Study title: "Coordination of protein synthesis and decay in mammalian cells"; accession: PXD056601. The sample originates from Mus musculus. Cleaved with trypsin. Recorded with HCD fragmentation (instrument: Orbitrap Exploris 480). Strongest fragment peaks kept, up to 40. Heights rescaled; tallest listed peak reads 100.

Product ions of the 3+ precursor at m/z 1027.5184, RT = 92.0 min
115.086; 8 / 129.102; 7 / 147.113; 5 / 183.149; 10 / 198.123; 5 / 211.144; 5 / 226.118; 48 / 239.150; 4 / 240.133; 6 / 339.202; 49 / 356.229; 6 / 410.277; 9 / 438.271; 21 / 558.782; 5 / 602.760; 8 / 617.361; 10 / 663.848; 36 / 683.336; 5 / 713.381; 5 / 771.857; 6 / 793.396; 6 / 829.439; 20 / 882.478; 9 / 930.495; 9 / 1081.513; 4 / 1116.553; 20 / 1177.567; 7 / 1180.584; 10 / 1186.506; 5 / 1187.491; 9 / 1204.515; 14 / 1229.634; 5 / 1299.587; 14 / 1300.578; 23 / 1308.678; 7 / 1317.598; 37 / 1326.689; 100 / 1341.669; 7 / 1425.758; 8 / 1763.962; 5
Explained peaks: y1 +K 147.11; y5 617.36; y7 +PD 829.44; y8 +T 930.50; y10 +GE 1116.55; y10++ 558.78; y11 +I 1229.63; y12 +P 1326.69; y12++ 663.85; y13 +V 1425.76; y13++ 713.38; y16 +PQL 1763.96; y16++ 882.48; b3 +QKV 356.23; b10 1204.52; b10++ 602.76; b11 +I 1317.60; b13++ +PQ 771.86; y1-H2O 129.10; y12-H2O 1308.68; b2-H2O 239.15; b2-NH3 240.13; b3-NH3 339.20; b10-H2O 1186.51; b10-NH3 1187.49; b11-H2O 1299.59; b11-NH3 1300.58; internal-IP-CO 183.15; internal-PQ-CO 198.12; internal-IP 211.14; internal-PQ 226.12; internal-PQLV 438.27; internal-PDKENV 683.34
First choice: QKVTEEC[+57.0215]EEAIPQLVPIGETPDKENVK [90%]
Chemical formula: C132H218N34O48S | Monoisotopic mass: 3079.5383 Da | Precursor error: -1.6 ppm | Share of listed intensity explained: 91% | Bond coverage: 12 of 26 | From protein: Ribosomal L1 domain-containing protein 1 (Rsl1d1, Q8BVY0) | Neutral mass: 3079.533 Da